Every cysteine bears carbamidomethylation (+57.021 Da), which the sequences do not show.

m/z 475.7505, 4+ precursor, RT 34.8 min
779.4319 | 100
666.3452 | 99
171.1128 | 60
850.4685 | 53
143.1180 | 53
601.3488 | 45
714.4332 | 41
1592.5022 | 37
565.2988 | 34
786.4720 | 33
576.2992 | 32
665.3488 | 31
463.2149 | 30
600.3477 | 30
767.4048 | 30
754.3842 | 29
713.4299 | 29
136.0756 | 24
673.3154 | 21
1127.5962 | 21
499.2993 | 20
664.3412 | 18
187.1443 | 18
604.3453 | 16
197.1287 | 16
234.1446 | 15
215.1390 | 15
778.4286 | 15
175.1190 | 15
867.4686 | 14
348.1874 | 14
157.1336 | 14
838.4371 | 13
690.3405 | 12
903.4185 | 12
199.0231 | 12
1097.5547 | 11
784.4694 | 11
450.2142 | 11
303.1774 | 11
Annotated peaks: y2 +SK at 234.1446, y3 +N at 348.1874, y4 +D at 463.2149, y5 +L at 576.2992, y6 +N at 690.3405, b7 at 754.3842, b8 +I at 867.4686, b10 +TE at 1097.5547, y6-NH3 at 673.3154
Peptide: GKREPGEITELNLDNSK (prob. 0.99)
Molecular formula: C79H134N24O30
Neutral mass: 1898.973 Da

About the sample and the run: Sample organism: Schistosoma mansoni. The sample: material: esophageal fragment; time: adult, 45 days after mouse infection. The protease here was trypsin.